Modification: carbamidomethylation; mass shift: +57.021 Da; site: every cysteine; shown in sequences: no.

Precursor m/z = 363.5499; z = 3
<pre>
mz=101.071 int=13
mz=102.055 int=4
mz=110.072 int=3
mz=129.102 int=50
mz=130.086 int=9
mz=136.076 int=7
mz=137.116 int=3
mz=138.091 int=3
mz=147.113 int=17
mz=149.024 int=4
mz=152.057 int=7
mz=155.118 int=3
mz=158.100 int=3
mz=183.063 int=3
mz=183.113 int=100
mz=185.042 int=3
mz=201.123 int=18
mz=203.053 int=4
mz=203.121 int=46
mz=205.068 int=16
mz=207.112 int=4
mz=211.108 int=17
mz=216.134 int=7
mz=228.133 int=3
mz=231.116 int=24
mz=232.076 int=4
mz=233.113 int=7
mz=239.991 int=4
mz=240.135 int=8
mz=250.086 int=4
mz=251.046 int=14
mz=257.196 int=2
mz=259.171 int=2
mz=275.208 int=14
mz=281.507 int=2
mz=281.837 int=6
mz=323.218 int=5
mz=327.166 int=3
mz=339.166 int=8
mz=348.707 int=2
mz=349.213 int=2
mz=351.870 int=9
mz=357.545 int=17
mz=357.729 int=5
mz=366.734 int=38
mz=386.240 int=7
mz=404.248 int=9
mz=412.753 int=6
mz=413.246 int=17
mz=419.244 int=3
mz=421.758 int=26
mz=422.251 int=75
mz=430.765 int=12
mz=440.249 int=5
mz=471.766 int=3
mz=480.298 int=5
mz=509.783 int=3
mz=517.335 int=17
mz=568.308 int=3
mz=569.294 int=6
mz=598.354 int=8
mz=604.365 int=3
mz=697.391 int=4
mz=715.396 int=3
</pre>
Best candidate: EVQSKIEKK (confidence 0.99)
Mods: none
Formula: C47H85N13O16
Precursor error: +3.8 ppm
Intensity explained: 52%
Source protein: Transgelin (TAGLN, Q01995)
Residues: 13-21
Precursor neutral mass: 1087.628 Da
Residues whose order the peaks leave open: none
What each peak is: immonium Q at 101.07, a1 at 102.06, y1-H2O at 129.10, y1-NH3 at 130.09, y1 at 147.11, a2 at 201.12, b2-H2O at 211.11, internal-SK at 216.13, internal-VQ at 228.13, y2-H2O at 257.20, y4++ at 259.17, y2 at 275.21, y5++ at 323.22, b3-H2O at 339.17, prec-H2O+++ at 357.55, y6-H2O++ at 357.73, y6++ at 366.73, y3-H2O at 386.24, y3 at 404.25, y7-H2O++ at 421.76, y7-NH3++ at 422.25, y7++ at 430.77, b8++ at 471.77, y8++ at 480.30, y4 at 517.34

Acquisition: Organism: Homo sapiens. Conditions of this sample: material: prostate tissue, FFPE radical prostatectomy; extract: whole cell protein extract, FASP digest; method: super-SILAC spike-in, SAX fractionation, Q Exactive. The peptides result from digestion with trypsin. Fragmentation type: HCD.